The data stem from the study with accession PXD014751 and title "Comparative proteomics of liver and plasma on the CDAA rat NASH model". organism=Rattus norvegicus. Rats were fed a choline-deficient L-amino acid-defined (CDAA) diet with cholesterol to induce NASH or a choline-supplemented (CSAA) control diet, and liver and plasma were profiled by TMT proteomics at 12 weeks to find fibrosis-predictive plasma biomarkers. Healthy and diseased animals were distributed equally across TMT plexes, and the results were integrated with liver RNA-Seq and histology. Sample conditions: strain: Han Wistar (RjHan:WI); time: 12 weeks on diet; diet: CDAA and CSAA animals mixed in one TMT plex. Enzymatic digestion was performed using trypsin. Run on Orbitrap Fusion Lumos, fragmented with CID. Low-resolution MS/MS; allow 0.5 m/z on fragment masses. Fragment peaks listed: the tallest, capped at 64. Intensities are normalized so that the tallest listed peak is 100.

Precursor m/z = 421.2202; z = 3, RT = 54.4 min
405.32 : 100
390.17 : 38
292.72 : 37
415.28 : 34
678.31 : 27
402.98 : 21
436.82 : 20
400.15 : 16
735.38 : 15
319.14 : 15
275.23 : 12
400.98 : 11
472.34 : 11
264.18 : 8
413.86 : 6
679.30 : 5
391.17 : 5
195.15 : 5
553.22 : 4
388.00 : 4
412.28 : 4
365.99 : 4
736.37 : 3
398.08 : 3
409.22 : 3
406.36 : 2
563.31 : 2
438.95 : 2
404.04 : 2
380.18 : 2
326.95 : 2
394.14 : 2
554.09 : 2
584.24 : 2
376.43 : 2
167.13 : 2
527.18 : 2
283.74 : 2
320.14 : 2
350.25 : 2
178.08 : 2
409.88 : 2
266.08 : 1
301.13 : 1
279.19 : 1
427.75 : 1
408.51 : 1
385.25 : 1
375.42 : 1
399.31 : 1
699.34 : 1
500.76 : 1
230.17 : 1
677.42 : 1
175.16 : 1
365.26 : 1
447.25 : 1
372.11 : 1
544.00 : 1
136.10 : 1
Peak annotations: 319.14 = y3 +GSR; 390.17 = y4 +A; 264.18 = y5++ +H; 292.72 = y6++ +G; 400.15 = b2 +(tmt)-AV; 563.31 = b3 +Y; 678.31 = b4 +D; 735.38 = b5 +G; 436.82 = b6++ +H; 472.34 = b7++ or y9-H2O++; 415.28 = precursor-H2O+++; 391.17 = y4 13C; 679.30 = b4 13C; 736.37 = b5 13C
Proposed sequence: (tmt)-AVYDGHAGSR [high, 99%]
PTMs: a TMT 6/10/11-plex tag on the N-terminus
Monoisotopic mass: 1260.6414 Da
Error: -2.1 ppm
Cleavages seen: 6 of 9
Protein match: Protein phosphatase 1B (Ppm1b, P35815)
Protein positions: 57-66
Species: Rattus norvegicus